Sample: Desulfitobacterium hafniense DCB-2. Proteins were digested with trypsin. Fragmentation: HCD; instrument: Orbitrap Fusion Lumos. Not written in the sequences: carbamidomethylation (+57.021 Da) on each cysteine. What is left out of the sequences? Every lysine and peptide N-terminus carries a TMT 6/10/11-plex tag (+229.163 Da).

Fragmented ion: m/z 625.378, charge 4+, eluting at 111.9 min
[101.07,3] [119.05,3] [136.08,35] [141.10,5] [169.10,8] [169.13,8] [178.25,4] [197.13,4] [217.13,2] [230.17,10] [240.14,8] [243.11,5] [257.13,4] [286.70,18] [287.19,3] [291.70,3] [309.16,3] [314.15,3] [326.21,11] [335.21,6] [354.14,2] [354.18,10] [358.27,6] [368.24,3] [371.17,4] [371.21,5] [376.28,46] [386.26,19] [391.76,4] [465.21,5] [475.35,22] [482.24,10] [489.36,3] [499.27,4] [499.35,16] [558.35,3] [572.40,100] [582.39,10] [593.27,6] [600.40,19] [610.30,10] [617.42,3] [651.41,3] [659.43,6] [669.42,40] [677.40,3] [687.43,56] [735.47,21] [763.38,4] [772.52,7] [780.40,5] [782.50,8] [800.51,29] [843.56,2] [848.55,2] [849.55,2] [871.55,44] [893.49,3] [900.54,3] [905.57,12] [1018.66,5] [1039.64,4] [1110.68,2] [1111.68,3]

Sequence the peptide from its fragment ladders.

The precursor at m/z 625.378, charge 4+, has a neutral mass of 2497.483 Da.

Stepping through the y ions from the C-terminus, beginning from water plus a proton (19.018):
y1 376.28: +357.26 = K(+229.16)
y2 475.35: +99.07 = V
y3 572.40: +97.05 = P
y4 735.47: +163.07 = Y
y5 848.55: +113.08 = L/I
y6 905.57: +57.02 = G
y7 1018.66: +113.09 = L/I
Final y -> MH+: 1479.83 = a gap, not read here

Reading the b ions from the N-terminus, with a proton (1.007) as the start:
b1 287.19: +286.18 = G with the terminal +229.16
b2 386.26: +99.07 = V
b3 499.35: +113.09 = L/I
b4 600.40: +101.05 = T
b5 687.43: +87.03 = S
b6 800.51: +113.08 = L/I
b7 871.55: +71.04 = A
b9 1039.64: +168.09 = tentatively A + P, order unknown
b10 1110.68: +71.04 = A

Between the cleavages of b 1110.68 and y 1018.66, by the precursor mass: 370.16 = a gap, not read here

The steps fix GVLTSLA[168.09]A[370.16]LGLYPVK, where a mass stands for residues that they leave open. Leu and Ile weigh the same, so both are written L.

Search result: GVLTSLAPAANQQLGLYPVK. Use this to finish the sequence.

Gap 168.09 -> PA (168.090)
Gap 370.16 -> NQQ (370.160)
Whole peptide: calculated 2497.467 Da, measured 2497.483.

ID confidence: very strong
Labelled peaks: 376.28 [y1], 475.35 [y2], 572.40 [y3], 286.70 [y3++], 735.47 [y4], 368.24 [y4++], 848.55 [y5], 905.57 [y6], 1018.66 [y7], 287.19 [b1], 386.26 [b2], 499.35 [b3], 600.40 [b4], 687.43 [b5], 800.51 [b6], 871.55 [b7], 1039.64 [b9], 1110.68 [b10], 582.39 [b4-H2O], 669.42 [b5-H2O], 782.50 [b6-H2O], 358.27 [a2], 659.43 [a5], 772.52 [a6], 843.56 [a7], 141.10 [AP-CO internal], 169.10 [AP internal], 169.13 [PV-CO internal], 197.13 [PV internal], 240.14 [APA internal], 243.11 [NQ internal], 257.13 [QQ internal], 314.15 [ANQ internal], 354.18 [PAAN internal], 371.17 [NQQ internal], 482.24 [PAANQ internal], 610.30 [PAANQQ internal], 101.07 [immonium Q], 136.08 [immonium Y], 230.17 [tag ion], 849.55 [y5 iso1], 1111.68 [b10 iso1]